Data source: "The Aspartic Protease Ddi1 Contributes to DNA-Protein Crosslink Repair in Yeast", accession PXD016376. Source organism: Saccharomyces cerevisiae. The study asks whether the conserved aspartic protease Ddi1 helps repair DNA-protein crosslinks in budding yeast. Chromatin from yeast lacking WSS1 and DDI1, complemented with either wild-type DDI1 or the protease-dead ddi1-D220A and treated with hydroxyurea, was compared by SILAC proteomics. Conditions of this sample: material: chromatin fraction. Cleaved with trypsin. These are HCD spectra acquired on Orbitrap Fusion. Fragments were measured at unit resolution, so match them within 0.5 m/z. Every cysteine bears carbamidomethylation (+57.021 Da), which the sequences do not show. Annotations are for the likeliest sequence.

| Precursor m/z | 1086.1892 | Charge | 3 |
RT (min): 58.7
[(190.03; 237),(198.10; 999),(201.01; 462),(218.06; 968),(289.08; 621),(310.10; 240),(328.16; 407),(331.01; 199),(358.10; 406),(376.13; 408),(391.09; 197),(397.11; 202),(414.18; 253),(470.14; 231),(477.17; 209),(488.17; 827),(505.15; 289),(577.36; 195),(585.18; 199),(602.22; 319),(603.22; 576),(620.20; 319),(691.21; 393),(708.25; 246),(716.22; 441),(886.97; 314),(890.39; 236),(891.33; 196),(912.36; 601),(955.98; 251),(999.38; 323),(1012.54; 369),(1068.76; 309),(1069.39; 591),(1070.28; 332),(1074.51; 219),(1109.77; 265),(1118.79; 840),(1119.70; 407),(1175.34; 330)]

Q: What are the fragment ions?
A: a(2) = 190.03, b(2) = 218.06, b(3) = 289.08, y(3)-H2O = 310.10, y(3) = 328.16, b(4)-H2O = 358.10, b(4) = 376.13, y(4)-H2O = 470.14, y(4) = 488.17, b(5)-H2O = 505.15, y(5)-H2O = 585.18, y(5) = 603.22, b(6)-NH3 = 620.20, b(7)-NH3 = 691.21, b(7) = 708.25, y(6) = 716.22, y(17)^2 = 886.97, b(9)-H2O = 890.39, y(8) = 912.36, y(9) = 999.38, y(19)^2 = 1012.54, y(20)^2 = 1069.39, y(21)-H2O^2 = 1109.77, y(21)^2 = 1118.79, y(22)^2 = 1175.34

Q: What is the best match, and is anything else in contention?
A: GCASFNATVIVLNHPGQISAGYSPVLDCHTA 99%